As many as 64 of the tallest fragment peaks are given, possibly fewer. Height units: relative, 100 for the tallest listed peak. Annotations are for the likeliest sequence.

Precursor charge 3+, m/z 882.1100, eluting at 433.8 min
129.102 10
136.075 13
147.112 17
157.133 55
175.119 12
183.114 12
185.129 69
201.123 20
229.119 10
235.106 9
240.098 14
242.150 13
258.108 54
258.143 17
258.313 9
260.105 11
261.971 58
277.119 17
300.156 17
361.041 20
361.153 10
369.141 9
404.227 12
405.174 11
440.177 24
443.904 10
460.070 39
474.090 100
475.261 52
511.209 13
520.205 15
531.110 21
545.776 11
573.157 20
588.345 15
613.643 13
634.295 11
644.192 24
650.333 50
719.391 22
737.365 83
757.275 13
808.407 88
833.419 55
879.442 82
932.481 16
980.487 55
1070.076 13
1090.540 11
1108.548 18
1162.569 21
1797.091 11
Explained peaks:
- y1, 175.119
- a2, 201.123
- b2, 229.119
- y3, 404.227
- b4-H2O, 440.177
- y4, 475.261
- b5-H2O, 511.209
- y5, 588.345
- y6, 719.391
- y7, 833.419
- y8, 932.481
- y10, 1162.569
Leading candidate: EVNDAVEEIQEIITEVNMLAQTR
Posterior probability: 90%
Also possible: none found
Mods: none | Molecular formula: C111H186N30O42S | Share of listed intensity explained: 19% | Bonds covered: 9 of 22 | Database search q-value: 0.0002 | Protein match: Calponin-homology (CH) domain-containing protein (TRIADDRAFT_61380, B3SAU1) | Position in protein: 582-604 | Precursor neutral mass: 2643.308 Da | Residues the ladder does not order: E1-V2, N3-I13, T14-E15, Q21-T22

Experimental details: Material from Trichoplax sp. H2 was analysed. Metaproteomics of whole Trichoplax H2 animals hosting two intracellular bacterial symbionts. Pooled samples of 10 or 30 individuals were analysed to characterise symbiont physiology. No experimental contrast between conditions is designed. Recorded for this sample: material: whole animals. Digestion was done with trypsin. Note that the data were acquired on Q Exactive with HCD fragmentation.